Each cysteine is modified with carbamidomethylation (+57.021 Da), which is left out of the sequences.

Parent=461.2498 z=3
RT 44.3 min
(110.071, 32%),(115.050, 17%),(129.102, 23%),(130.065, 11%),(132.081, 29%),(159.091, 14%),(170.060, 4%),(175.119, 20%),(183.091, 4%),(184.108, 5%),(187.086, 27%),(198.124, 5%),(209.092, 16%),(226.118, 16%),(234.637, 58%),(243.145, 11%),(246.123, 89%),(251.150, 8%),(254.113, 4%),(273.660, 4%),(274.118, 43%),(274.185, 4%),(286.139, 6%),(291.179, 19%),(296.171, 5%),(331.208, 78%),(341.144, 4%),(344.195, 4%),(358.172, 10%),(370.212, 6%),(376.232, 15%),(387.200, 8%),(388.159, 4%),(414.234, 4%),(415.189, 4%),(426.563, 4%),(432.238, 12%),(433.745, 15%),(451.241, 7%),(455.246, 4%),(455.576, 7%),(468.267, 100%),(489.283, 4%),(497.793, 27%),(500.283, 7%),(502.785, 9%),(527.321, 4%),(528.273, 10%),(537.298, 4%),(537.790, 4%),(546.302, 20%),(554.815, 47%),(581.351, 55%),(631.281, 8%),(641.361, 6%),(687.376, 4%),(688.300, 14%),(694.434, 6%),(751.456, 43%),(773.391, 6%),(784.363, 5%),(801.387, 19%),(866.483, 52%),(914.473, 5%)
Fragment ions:
y1	175.119
y2	274.185
y3	331.208
y4	468.267
y4^2	234.637
y5	581.351
y5^2	291.179
y6	694.434
y7	751.456
y7^2	376.232
y8	866.483
y8^2	433.745
y9^2	497.793
y10^2	554.815
y10^3	370.212
y11^3	432.238
b2	274.118
b3	388.159
b5	631.281
b6	688.300
b7	801.387
b8	914.473
y4-17	451.241
y9-17^2	489.283
y10-17^2	546.302
b7-17	784.363
a2	246.123
a7	773.391
prec-18^3	455.246
prec-17^3	455.576
internal NK	243.145
internal LH	251.150
internal DGI	286.139
internal NKD	358.172
internal KDGI	414.234
Imm-H	110.071
Imm-W	159.091
Suggested sequence: SWNKDGILHGVR [99%]
Molecular formula: C61H96N20O17 | Calculated mass: 1380.7262 Da | Matched intensity: 78%

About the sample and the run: The sample material stems from Homo sapiens. The fragments were produced by HCD.